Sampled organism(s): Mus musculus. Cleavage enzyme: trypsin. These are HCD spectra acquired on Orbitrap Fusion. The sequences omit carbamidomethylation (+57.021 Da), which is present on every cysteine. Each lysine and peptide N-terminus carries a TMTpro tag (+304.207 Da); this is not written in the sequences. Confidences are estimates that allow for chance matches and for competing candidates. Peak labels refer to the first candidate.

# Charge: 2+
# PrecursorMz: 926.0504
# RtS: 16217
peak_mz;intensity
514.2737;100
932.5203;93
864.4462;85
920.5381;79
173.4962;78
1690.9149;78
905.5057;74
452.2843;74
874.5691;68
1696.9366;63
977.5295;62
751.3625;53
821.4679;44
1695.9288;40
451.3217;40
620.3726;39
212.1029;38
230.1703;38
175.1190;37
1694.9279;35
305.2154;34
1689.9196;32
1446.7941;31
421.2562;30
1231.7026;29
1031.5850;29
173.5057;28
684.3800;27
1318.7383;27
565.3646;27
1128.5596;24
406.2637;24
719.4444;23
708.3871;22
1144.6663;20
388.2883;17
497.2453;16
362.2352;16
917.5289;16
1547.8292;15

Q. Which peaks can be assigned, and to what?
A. y1 +K (451.3217), y2 +N (565.3646), y5 +PLV (874.5691), b1 +G (362.2352), b4 +MEE (751.3625), b5 +L (864.4462), b6 +I (977.5295), precursor-NH3^2 (917.5289), cleaved tag (305.2154)

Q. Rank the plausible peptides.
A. GMEELIPLVNK - confident
Looks chimeric with: TQSSLVPALTEFVR (2+), giving y1 (175.1190), y3 (421.2562), b4 (708.3871), b5 (821.4679), b6 (920.5381), y8 (932.5203), y9 (1031.5850), y10 (1144.6663), y11 (1231.7026), y12 (1318.7383), y13 (1446.7941)